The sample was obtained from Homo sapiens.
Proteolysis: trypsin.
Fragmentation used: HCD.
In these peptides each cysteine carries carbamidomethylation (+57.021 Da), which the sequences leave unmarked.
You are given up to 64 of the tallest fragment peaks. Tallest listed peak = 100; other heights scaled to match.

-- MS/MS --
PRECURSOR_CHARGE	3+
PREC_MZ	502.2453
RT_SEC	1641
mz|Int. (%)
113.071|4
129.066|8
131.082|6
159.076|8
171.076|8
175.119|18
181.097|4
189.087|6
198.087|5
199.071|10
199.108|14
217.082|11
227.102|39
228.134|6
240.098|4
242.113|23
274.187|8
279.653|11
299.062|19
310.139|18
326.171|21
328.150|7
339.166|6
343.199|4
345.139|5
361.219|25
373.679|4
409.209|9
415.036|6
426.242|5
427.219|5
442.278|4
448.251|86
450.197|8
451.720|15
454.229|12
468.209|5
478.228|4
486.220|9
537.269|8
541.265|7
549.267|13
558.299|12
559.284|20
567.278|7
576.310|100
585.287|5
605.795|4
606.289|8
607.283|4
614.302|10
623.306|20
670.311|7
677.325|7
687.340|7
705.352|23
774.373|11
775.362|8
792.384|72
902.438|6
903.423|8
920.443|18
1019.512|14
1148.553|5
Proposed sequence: ASTPEVQSEQSSVR (0.99)
Modifications: none
Elemental formula: C60H101N19O26
Calculated mass: 1503.7165 Da
Matched intensity: 84%
Source protein: Sperm acrosome membrane-associated protein 1 (SPACA1, Q9HBV2)
Stretches of unproven order: A1-S2
Annotation:
131.082	a2
159.076	b2
171.076	internal ST-H2O
175.119	y1
181.097	internal TP-H2O
189.087	internal ST
199.071	internal SE-H2O
199.108	internal TP
217.082	internal SE
227.102	internal PE
228.134	internal VQ
242.113	b3-H2O
274.187	y2
279.653	y5-H2O^2
310.139	internal TPE-H2O
326.171	internal PEV
328.150	internal TPE
339.166	b4-H2O
345.139	internal QSE
361.219	y3
427.219	internal TPEV
448.251	y4
451.720	y8-H2O^2
454.229	internal PEVQ
468.209	b5-H2O
486.220	b5
541.265	internal PEVQS
558.299	y5-H2O
559.284	y5-NH3
567.278	b6-H2O
576.310	y5
585.287	b6
614.302	y11-H2O^2
623.306	y11^2
687.340	y6-H2O
705.352	y6
774.373	y7-H2O
775.362	y7-NH3
792.384	y7
902.438	y8-H2O
903.423	y8-NH3
920.443	y8
1019.512	y9
1148.553	y10